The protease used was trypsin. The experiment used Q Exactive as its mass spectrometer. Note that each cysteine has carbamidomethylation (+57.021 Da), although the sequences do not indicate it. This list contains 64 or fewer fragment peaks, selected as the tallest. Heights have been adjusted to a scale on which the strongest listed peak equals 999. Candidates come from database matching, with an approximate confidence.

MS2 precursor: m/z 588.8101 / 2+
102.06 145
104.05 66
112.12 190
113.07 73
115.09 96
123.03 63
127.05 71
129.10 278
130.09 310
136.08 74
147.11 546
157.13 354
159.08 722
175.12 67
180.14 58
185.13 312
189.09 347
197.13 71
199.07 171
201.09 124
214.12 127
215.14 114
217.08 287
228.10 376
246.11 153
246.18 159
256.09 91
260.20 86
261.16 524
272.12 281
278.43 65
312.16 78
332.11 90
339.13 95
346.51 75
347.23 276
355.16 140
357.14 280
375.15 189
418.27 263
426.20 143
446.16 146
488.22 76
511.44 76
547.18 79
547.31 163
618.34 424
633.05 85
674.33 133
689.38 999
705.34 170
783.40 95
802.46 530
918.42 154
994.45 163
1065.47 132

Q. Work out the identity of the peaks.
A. 689.38 [y7], 159.08 [b2], 147.11 [y1], 802.46 [y8], 618.34 [y6], 228.10 [b3-H2O], 157.13 [int(LA-CO)], 189.09 [int(SE-CO)], 185.13 [int(LA)], 130.09 [y1-NH3], 217.08 [int(SE)], 272.12 [int(AAE)], 357.14 [b4-H2O], 129.10 [y1-H2O], 347.23 [y3], 418.27 [y4], 375.15 [b4], 199.07 [int(SE-H2O)], 547.31 [y5], 246.18 [y2], 246.11 [b3], 102.06 [imm(E)], 201.09 [int(AE)]

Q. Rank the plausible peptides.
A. TGSELAAEATVK
ID confidence: firm, 99%
Lower-ranked matches: none in contention

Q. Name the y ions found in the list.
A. y1, y2, y3, y4, y5, y6, y7 and y8.

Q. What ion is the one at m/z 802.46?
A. m/z 802.46 = y8; the last 8 residues (LAAEATVK), charge 1+.